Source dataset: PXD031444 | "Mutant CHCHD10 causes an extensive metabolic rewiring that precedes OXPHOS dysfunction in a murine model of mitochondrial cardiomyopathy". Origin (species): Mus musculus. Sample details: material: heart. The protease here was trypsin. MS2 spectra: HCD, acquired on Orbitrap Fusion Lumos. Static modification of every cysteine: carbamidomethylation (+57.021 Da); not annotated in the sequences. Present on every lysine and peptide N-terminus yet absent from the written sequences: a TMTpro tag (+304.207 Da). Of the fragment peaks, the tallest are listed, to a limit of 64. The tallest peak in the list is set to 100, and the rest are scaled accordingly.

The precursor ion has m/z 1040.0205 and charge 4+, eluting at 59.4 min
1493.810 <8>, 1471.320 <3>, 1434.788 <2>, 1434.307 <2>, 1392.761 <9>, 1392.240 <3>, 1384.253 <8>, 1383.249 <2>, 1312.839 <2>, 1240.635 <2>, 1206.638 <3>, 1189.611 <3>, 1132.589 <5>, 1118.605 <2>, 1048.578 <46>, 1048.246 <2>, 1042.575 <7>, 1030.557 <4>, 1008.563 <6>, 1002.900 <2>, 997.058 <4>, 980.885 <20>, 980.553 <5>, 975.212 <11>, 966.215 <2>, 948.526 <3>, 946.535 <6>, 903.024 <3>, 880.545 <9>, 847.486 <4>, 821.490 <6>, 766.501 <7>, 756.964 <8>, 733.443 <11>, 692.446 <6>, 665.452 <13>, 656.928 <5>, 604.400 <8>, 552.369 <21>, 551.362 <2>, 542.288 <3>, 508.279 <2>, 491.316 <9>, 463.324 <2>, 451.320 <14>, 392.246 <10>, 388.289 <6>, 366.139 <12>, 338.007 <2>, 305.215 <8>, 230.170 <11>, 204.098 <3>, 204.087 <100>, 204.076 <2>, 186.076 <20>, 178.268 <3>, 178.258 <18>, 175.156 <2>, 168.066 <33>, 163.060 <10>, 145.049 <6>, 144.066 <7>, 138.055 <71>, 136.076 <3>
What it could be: {"SVLEN[+1216.4229]TTSYEEAKNTLTK": 0.90}
Mods: an N-glycan of composition HexNAc2Hex5 on N5
Monoisotopic mass: 4156.0502 Da
Share of listed intensity explained: 75%
From protein: Acid ceramidase (Asah1, Q9WV54)
Taxon: Mus musculus
Neutral mass: 4156.053 Da
Order not fixed by the main ion series: none
Matched peaks: 451.320: y1; 552.369: y2; 665.452: y3; 766.501: y4; 880.545: y5; 1312.839: y6; 656.928: y6 2+; 692.446: y7 2+; 756.964: y8 2+; 821.490: y9 2+; 903.024: y10 2+; 946.535: y11 2+; 997.058: y12 2+; 392.246: b1; 491.316: b2; 604.400: b3; 733.443: b4; 847.486: b5; 948.526: b6; 1118.605: b8-H2O; 463.324: a2; 138.055: HexNAc fragment oxonium; 144.066: HexNAc fragment oxonium; 168.066: HexNAc-2H2O oxonium; 186.076: HexNAc-H2O oxonium; 204.087: HexNAc oxonium; 366.139: HexHexNAc oxonium; 980.885: Y0 3+; 1048.578: Y1 3+; 136.076: imm Y; 305.215: cleaved tag